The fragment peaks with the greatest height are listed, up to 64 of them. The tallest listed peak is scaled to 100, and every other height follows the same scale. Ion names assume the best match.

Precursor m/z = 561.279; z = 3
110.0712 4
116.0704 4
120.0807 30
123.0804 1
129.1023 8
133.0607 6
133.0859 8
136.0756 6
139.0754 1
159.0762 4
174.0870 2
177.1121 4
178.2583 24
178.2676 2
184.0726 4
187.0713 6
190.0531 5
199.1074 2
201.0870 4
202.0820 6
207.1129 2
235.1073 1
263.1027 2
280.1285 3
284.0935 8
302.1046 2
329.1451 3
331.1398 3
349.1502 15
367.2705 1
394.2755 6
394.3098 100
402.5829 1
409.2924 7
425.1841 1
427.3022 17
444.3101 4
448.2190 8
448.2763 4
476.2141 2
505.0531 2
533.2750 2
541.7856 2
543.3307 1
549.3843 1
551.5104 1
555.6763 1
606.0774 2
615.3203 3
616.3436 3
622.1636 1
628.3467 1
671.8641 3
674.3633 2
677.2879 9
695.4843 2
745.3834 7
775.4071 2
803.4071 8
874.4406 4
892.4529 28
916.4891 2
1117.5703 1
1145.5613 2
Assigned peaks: [(120.0807, "imm(F)"), (174.0870, "a2"), (184.0726, "b2-H2O"), (201.0870, "y2-H2O"), (202.0820, "b2"), (329.1451, "y4-H2O"), (331.1398, "b3-H2O"), (349.1502, "b3"), (448.2190, "b4"), (476.2141, "int FVND"), (616.3436, "y6"), (677.2879, "b6"), (745.3834, "y7"), (874.4406, "y8-H2O"), (892.4529, "y8")]
Potential peptides:
1) NSFVNDIFERIAGEA (confidence 99%)
PTMs: none | Elemental formula: C74H112N20O25 | Calculated mass: 1680.8107 Da | Bond coverage: 7 of 14 | Order not fixed by the main ion series: N1-S2, N5-D6, R10-A15

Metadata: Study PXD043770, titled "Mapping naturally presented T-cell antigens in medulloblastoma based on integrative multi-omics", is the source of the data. The material is from Homo sapiens. The sample: material: brain tumor tissue; clinical group: medulloblastoma; extract: HLA class II immunoprecipitation (Tü39 and L243). The peptides were measured without protease digestion. Run on Orbitrap Fusion Lumos, fragmented with HCD.